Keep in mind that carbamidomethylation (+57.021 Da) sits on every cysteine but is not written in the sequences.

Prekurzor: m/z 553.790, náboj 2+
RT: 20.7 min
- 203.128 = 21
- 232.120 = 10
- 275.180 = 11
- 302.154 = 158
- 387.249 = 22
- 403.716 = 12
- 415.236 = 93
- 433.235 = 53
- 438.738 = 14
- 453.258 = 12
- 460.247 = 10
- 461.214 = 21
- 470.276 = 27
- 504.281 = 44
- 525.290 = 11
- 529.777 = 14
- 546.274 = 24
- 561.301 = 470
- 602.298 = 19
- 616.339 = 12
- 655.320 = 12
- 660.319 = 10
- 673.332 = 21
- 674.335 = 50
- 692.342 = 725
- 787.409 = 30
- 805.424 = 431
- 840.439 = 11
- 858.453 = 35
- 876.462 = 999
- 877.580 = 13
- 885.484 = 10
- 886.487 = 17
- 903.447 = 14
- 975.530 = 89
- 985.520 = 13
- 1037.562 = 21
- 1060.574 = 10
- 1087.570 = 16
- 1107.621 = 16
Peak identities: [(876.462, "y10"), (692.342, "y8"), (561.301, "y7"), (805.424, "y9"), (302.154, "b3"), (415.236, "b4"), (975.530, "y11"), (433.235, "y5"), (674.335, "b7"), (504.281, "y6"), (858.453, "y10-H2O"), (787.409, "y9-H2O"), (546.274, "b5"), (903.447, "b10"), (438.738, "y10^2+")]
Matches:
1) MVALMGATGAGK (confidence 99%)
PTMs: none
Chemical formula: C46H83N13O14S2
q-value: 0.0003
Neutral mass: 1105.565 Da
Stretches of unproven order: T8-A10, G11-K12

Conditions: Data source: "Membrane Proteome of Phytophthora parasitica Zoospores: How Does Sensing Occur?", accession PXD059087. The sample material stems from Phytophthora nicotianae. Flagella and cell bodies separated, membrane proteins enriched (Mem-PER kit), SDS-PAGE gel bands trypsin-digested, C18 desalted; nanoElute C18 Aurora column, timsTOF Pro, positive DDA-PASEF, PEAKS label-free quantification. Sample details: material: zoospore cell body membrane fraction; time: zoospore stage; medium: V8 liquid medium, then 2% water agar for 7 days, zoospores released in water; extract: membrane-enriched (Mem-PER), SDS-PAGE gel band in-gel tryptic digest. Proteins were proteolysed with trypsin. Acquisition was done on timsTOF Pro.